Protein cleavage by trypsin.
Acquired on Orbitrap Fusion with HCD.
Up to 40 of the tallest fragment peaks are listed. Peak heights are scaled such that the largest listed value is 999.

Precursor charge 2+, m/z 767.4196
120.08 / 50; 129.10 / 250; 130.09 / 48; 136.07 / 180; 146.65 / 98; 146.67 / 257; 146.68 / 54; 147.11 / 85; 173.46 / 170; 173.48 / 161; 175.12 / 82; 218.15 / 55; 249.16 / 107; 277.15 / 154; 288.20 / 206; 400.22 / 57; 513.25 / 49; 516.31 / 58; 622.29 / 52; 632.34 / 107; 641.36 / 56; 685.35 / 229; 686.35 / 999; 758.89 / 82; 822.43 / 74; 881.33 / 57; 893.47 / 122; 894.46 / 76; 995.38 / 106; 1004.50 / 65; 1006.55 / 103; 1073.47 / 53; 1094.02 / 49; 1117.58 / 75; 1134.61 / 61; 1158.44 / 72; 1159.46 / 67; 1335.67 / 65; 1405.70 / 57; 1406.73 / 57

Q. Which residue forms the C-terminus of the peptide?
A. It is lysine (K).

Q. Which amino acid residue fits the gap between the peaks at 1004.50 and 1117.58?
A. The gap amounts to 113.08; the matching residue is leucine or isoleucine (L/I) at residue mass 113.08.

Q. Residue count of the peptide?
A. 14 residues long.

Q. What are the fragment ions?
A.
* 147.11 = y1 +K
* 218.15 = y2 +A
* 822.43 = y7
* 893.47 = y8 +A
* 1006.55 = y9 +L
* 1134.61 = y10 +Q
* 400.22 = b4
* 641.36 = b6 +QL
* 1004.50 = b9 +AYE
* 1117.58 = b10 +L
* 129.10 = y1-H2O
* 130.09 = y1-NH3
* 685.35 = b13-H2O^2
* 758.89 = precursor-NH3^2
* 136.07 = imm. Y

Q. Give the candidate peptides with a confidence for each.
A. KAEAQLAYELQAAK - secure

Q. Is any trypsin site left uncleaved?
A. 1, on the C-terminal side of K1.

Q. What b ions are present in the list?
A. b4, b6, b9 and b10.

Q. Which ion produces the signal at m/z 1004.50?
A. The ion b9 accounts for m/z 1004.50: the first 9 residues (KAEAQLAYE), charge 1+.